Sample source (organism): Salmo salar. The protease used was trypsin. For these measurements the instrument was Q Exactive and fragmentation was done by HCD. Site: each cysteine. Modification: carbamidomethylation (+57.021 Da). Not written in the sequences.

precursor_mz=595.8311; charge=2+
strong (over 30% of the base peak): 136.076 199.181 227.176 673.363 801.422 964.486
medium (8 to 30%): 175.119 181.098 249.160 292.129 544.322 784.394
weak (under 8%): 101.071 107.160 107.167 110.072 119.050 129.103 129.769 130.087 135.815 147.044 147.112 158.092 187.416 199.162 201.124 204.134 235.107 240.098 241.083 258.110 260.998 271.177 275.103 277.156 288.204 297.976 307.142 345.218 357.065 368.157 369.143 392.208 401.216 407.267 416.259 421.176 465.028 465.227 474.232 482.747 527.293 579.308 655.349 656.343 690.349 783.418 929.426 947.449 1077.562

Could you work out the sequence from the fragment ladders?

At charge 2+, a precursor m/z of 595.8311 gives a neutral mass of 1189.648 Da.

Here is the y series, read from the C-terminus and starting from water plus a proton (19.018):
y1 175.119: +156.101 = R
y2 288.204: +113.085 = L/I
y3 416.259: +128.055 = Q
y4 544.322: +128.063 = Q
y5 673.363: +129.041 = E
y6 801.422: +128.059 = Q
y7 964.486: +163.064 = Y
y8 1077.562: +113.076 = L/I
What remains between the final y ion and the whole peptide (MH+)? 113.09 = L/I

Matched to LLYQEQQLR, 1189.646 Da calc. These steps cannot tell L from I.

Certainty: firm
Peak identities: {"y1": 175.119, "y2": 288.204, "y3": 416.259, "y4": 544.322, "y5": 673.363, "y6": 801.422, "y6²⁺": 401.216, "y7": 964.486, "y7²⁺": 482.747, "y8": 1077.562, "b2": 227.176, "y1-NH3": 158.092, "y2-NH3": 271.177, "y4-NH3": 527.293, "y5-H2O": 655.349, "y5-NH3": 656.343, "y6-H2O": 783.418, "y6-NH3": 784.394, "y6-H2O²⁺": 392.208, "y7-NH3²⁺": 474.232, "a2": 199.181, "internal QE-H2O": 240.098, "internal LY-CO": 249.160, "internal QE": 258.110, "internal LY": 277.156, "internal YQ": 292.129, "Imm-Q": 101.071, "Imm-Y": 136.076}